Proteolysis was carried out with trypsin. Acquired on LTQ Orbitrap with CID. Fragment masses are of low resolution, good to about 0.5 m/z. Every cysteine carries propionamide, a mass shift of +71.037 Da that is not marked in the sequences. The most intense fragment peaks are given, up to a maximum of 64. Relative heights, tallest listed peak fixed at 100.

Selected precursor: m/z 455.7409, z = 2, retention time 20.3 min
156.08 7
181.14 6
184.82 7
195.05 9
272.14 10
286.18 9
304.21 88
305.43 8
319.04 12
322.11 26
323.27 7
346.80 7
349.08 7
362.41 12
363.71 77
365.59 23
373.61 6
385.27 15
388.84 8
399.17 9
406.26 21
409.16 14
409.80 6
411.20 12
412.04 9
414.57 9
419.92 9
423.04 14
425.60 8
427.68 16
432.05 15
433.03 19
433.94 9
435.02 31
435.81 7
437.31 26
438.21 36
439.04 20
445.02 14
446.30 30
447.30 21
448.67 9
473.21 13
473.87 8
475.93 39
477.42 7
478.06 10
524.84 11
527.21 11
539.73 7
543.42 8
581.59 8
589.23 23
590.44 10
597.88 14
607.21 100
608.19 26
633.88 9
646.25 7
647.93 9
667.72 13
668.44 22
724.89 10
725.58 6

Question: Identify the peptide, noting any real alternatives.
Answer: ALHIGDER
Match probability: 98%

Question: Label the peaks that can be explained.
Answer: y(2) (304.21), y(4) (475.93), y(5) (589.23), y(6)^2 (363.71), b(3) (322.11), b(4) (435.02), b(6) (607.21), b(6)+i (608.19)

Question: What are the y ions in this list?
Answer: y2, y4, y5 and y6.

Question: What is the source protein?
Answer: Dissimilatory-type sulfite reductase subunit alpha (dsrA_2, A0ABQ0ECI9), residues 316 to 323; the same sequence is also encoded elsewhere (other genes: 1).